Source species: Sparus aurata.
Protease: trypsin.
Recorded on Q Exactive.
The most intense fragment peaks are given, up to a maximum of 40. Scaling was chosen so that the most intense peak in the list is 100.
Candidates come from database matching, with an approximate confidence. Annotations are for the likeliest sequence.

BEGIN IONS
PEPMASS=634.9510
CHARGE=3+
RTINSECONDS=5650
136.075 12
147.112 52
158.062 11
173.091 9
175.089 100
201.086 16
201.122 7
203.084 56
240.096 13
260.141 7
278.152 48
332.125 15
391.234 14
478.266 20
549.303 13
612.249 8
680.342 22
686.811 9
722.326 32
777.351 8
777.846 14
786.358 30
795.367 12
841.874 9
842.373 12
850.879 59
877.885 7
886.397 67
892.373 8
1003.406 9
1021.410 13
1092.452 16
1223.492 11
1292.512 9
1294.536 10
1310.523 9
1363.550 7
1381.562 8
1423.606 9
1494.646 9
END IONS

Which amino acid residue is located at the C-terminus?
Lysine, K.

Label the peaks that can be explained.
147.11  y1
278.15  y2
391.23  y3
478.27  y4
549.30  y5
680.34  y6
795.37  y7
686.81  y11 2+
722.33  y12 2+
786.36  y13 2+
850.88  y14 2+
886.40  y15 2+
203.08  b2
332.13  b3
1223.49  b10
612.25  b10 2+
260.14  y2-H2O
777.35  y7-H2O
777.85  y13-NH3 2+
841.87  y14-H2O 2+
842.37  y14-NH3 2+
877.89  y15-NH3 2+
175.09  a2
173.09  internal AE-CO
201.09  internal AE
201.12  internal SL
136.08  imm. Y

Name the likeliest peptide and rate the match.
MAEQAERYEDMASLMK (0.99)

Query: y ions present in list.
y1, y2, y3, y4, y5, y6, y7, y11, y12, y13, y14 and y15.